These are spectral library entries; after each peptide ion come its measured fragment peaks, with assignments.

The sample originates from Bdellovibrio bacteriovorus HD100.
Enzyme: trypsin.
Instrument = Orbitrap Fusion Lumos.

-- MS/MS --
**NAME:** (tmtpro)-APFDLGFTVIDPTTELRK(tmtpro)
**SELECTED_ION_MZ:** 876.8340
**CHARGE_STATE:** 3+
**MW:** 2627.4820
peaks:
m/z: 217.133 | abundance: 2 / m/z: 226.821 | abundance: 8 / m/z: 230.170 | abundance: 5 / m/z: 288.134 | abundance: 3 / m/z: 305.214 | abundance: 7 | annotation: whole tag /
m/z: 348.256 | abundance: 11 | annotation: a1 / m/z: 360.154 | abundance: 13 | annotation: internal PFD / m/z: 360.755 | abundance: 6 | annotation: y3++ / m/z: 375.248 | abundance: 2 / m/z: 376.251 | abundance: 56 | annotation: b1 /
m/z: 388.287 | abundance: 2 / m/z: 424.745 | abundance: 3 / m/z: 445.243 | abundance: 3 / m/z: 451.319 | abundance: 4 | annotation: y1 / m/z: 453.255 | abundance: 8 /
m/z: 473.239 | abundance: 2 | annotation: internal PFDL / m/z: 530.258 | abundance: 3 | annotation: internal PFDLG / m/z: 566.338 | abundance: 3 | annotation: y7-NH3++ / m/z: 568.307 | abundance: 5 / m/z: 574.350 | abundance: 3 /
m/z: 574.850 | abundance: 100 | annotation: y7++ / m/z: 577.313 | abundance: 4 / m/z: 620.371 | abundance: 4 | annotation: b3 / m/z: 632.365 | abundance: 3 | annotation: y8++ / m/z: 649.334 | abundance: 2 /
m/z: 677.325 | abundance: 3 | annotation: internal PFDLGF / m/z: 688.907 | abundance: 3 | annotation: y9++ / m/z: 716.392 | abundance: 4 / m/z: 720.503 | abundance: 5 | annotation: y3 / m/z: 735.398 | abundance: 32 | annotation: b4 /
m/z: 738.440 | abundance: 2 | annotation: y10++ / m/z: 760.364 | abundance: 2 / m/z: 778.376 | abundance: 2 / m/z: 788.963 | abundance: 4 | annotation: y11++ / m/z: 848.481 | abundance: 11 | annotation: b5 /
m/z: 859.431 | abundance: 2 / m/z: 862.495 | abundance: 4 | annotation: y12++ / m/z: 871.161 | abundance: 4 | annotation: p-NH3+++ / m/z: 891.005 | abundance: 4 | annotation: y13++ / m/z: 905.501 | abundance: 15 | annotation: b6 /
m/z: 947.550 | abundance: 6 | annotation: y14++ / m/z: 989.556 | abundance: 8 / m/z: 990.565 | abundance: 8 / m/z: 993.574 | abundance: 7 / m/z: 1024.576 | abundance: 2 | annotation: a7 /
m/z: 1052.565 | abundance: 5 | annotation: b7 / m/z: 1099.095 | abundance: 3 / m/z: 1105.546 | abundance: 4 / m/z: 1127.123 | abundance: 15 | annotation: y17++ / m/z: 1127.624 | abundance: 26 | annotation: y17++ isotope /
m/z: 1131.669 | abundance: 4 | annotation: y7-NH3 / m/z: 1135.609 | abundance: 3 | annotation: b8-H2O / m/z: 1148.692 | abundance: 51 | annotation: y7 / m/z: 1153.616 | abundance: 4 | annotation: b8 / m/z: 1234.678 | abundance: 11 | annotation: b9-H2O /
m/z: 1263.719 | abundance: 14 | annotation: y8 / m/z: 1376.804 | abundance: 12 | annotation: y9 / m/z: 1475.870 | abundance: 5 | annotation: y10 / m/z: 1480.796 | abundance: 14 | annotation: b11 / m/z: 1576.917 | abundance: 5 | annotation: y11 /
m/z: 1723.983 | abundance: 3 | annotation: y12 / m/z: 1781.012 | abundance: 4 | annotation: y13 / m/z: 2096.102 | abundance: 2 / m/z: 2099.110 | abundance: 2
Conf.: 99%

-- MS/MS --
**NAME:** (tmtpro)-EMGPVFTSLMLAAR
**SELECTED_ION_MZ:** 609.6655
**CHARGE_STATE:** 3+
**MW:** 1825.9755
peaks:
m/z: 120.081 | abundance: 32 | annotation: F immonium / m/z: 155.915 | abundance: 4 / m/z: 167.055 | abundance: 5 / m/z: 169.133 | abundance: 8 / m/z: 175.119 | abundance: 14 | annotation: y1 /
m/z: 221.084 | abundance: 10 / m/z: 225.043 | abundance: 6 / m/z: 226.810 | abundance: 7 / m/z: 226.825 | abundance: 83 / m/z: 227.019 | abundance: 4 /
m/z: 239.095 | abundance: 22 / m/z: 281.051 | abundance: 7 / m/z: 285.009 | abundance: 17 / m/z: 299.061 | abundance: 26 / m/z: 311.661 | abundance: 4 /
m/z: 317.193 | abundance: 12 | annotation: y3 / m/z: 355.070 | abundance: 99 / m/z: 360.191 | abundance: 11 / m/z: 373.081 | abundance: 8 / m/z: 395.726 | abundance: 11 /
m/z: 415.035 | abundance: 12 / m/z: 418.300 | abundance: 5 / m/z: 418.995 | abundance: 12 / m/z: 430.277 | abundance: 18 | annotation: y4 / m/z: 434.257 | abundance: 17 | annotation: b1 /
m/z: 444.255 | abundance: 13 / m/z: 483.729 | abundance: 4 / m/z: 508.257 | abundance: 8 / m/z: 557.341 | abundance: 11 / m/z: 561.316 | abundance: 31 | annotation: y5 /
m/z: 565.299 | abundance: 15 | annotation: b2 / m/z: 602.343 | abundance: 6 / m/z: 620.357 | abundance: 19 / m/z: 621.338 | abundance: 6 / m/z: 622.319 | abundance: 100 | annotation: b3 /
m/z: 670.424 | abundance: 9 / m/z: 674.400 | abundance: 23 | annotation: y6 / m/z: 723.404 | abundance: 5 / m/z: 751.396 | abundance: 28 / m/z: 761.434 | abundance: 37 | annotation: y7 /
m/z: 785.449 | abundance: 6 / m/z: 790.443 | abundance: 18 | annotation: a5 / m/z: 818.440 | abundance: 62 | annotation: b5 / m/z: 862.481 | abundance: 40 | annotation: y8 / m/z: 899.492 | abundance: 6 /
m/z: 963.489 | abundance: 6 / m/z: 965.512 | abundance: 7 | annotation: b6 / m/z: 1009.553 | abundance: 23 | annotation: y9 / m/z: 1108.621 | abundance: 6 | annotation: y10
Conf.: 99%

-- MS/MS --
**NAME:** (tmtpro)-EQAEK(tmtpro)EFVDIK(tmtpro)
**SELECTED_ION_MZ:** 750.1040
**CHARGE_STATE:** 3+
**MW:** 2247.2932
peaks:
m/z: 226.817 | abundance: 10 / m/z: 230.170 | abundance: 19 / m/z: 233.179 | abundance: 5 / m/z: 286.138 | abundance: 5 / m/z: 303.164 | abundance: 15 /
m/z: 305.214 | abundance: 10 | annotation: whole tag / m/z: 312.130 | abundance: 4 / m/z: 338.682 | abundance: 10 / m/z: 347.138 | abundance: 4 / m/z: 388.288 | abundance: 4 /
m/z: 396.196 | abundance: 11 / m/z: 415.177 | abundance: 3 / m/z: 434.257 | abundance: 16 | annotation: b1 / m/z: 443.171 | abundance: 8 / m/z: 451.320 | abundance: 31 | annotation: y1 /
m/z: 452.738 | abundance: 17 / m/z: 478.177 | abundance: 4 / m/z: 481.249 | abundance: 35 / m/z: 516.767 | abundance: 12 / m/z: 534.283 | abundance: 20 /
m/z: 535.199 | abundance: 9 / m/z: 557.214 | abundance: 4 / m/z: 562.314 | abundance: 10 | annotation: b2 / m/z: 564.403 | abundance: 42 | annotation: y2 / m/z: 592.221 | abundance: 21 /
m/z: 597.852 | abundance: 6 | annotation: b5++ / m/z: 605.319 | abundance: 19 / m/z: 633.351 | abundance: 8 | annotation: b3 / m/z: 648.371 | abundance: 4 / m/z: 662.373 | abundance: 21 | annotation: b6++ /
m/z: 676.358 | abundance: 17 / m/z: 679.431 | abundance: 25 | annotation: y3 / m/z: 688.252 | abundance: 7 / m/z: 735.906 | abundance: 17 | annotation: b7++ / m/z: 762.393 | abundance: 12 | annotation: b4 /
m/z: 778.498 | abundance: 12 | annotation: y4 / m/z: 785.441 | abundance: 14 | annotation: b8++ / m/z: 791.385 | abundance: 100 / m/z: 808.487 | abundance: 4 | annotation: y8++ / m/z: 837.303 | abundance: 17 /
m/z: 842.955 | abundance: 44 | annotation: b9++ / m/z: 844.003 | abundance: 6 | annotation: y9++ / m/z: 899.497 | abundance: 11 | annotation: b10++ / m/z: 904.467 | abundance: 7 / m/z: 908.027 | abundance: 8 | annotation: y10++ /
m/z: 925.566 | abundance: 13 | annotation: y5 / m/z: 961.489 | abundance: 13 / m/z: 972.549 | abundance: 7 / m/z: 1010.071 | abundance: 12 / m/z: 1044.087 | abundance: 45 /
m/z: 1153.422 | abundance: 4 / m/z: 1523.773 | abundance: 5 / m/z: 1525.760 | abundance: 5 / m/z: 1528.779 | abundance: 5 / m/z: 1529.781 | abundance: 8 /
m/z: 1684.902 | abundance: 7 | annotation: b9 / m/z: 1864.000 | abundance: 5 / m/z: 1926.030 | abundance: 14 / m/z: 1930.033 | abundance: 8 / m/z: 1932.046 | abundance: 10 /
m/z: 1934.050 | abundance: 11 / m/z: 1936.057 | abundance: 12 / m/z: 1938.058 | abundance: 19 / m/z: 1940.059 | abundance: 12
Conf.: 99%